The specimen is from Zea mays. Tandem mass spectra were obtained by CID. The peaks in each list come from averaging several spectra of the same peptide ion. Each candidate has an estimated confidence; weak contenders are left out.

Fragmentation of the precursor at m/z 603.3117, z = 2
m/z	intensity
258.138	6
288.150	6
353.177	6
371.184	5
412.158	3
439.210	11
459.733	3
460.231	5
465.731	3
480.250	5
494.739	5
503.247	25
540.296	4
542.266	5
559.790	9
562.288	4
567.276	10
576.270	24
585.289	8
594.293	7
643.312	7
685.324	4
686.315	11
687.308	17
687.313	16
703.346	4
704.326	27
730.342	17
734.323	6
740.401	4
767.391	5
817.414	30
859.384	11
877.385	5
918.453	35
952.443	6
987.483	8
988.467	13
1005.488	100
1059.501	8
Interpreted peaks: 439.21 = y_3, 576.27 = y_4, 704.33 = y_5, 817.41 = y_6, 918.45 = y_7, 459.73 = y_7++, 1005.49 = y_8, 503.25 = y_8++, 559.79 = y_9++, 288.15 = b_3, 767.39 = b_7, 465.73 = b_8++, 1059.50 = b_9, 258.14 = y_2-H2O, 686.32 = y_5-H2O, 687.31 = y_5-NH3, 987.48 = y_8-H2O, 988.47 = y_8-NH3, 494.74 = y_8-NH3++, 371.18 = b_4-H2O, 594.29 = precursor-H2O++, 480.25 = int. TLQH, 542.27 = int. LQHY
Potential peptides:
#1 SLSTLQHYEK [99%]
Molecular formula: C53H84N14O18; Monoisotopic mass: 1204.6088 Da; Residues whose order the peaks leave open: none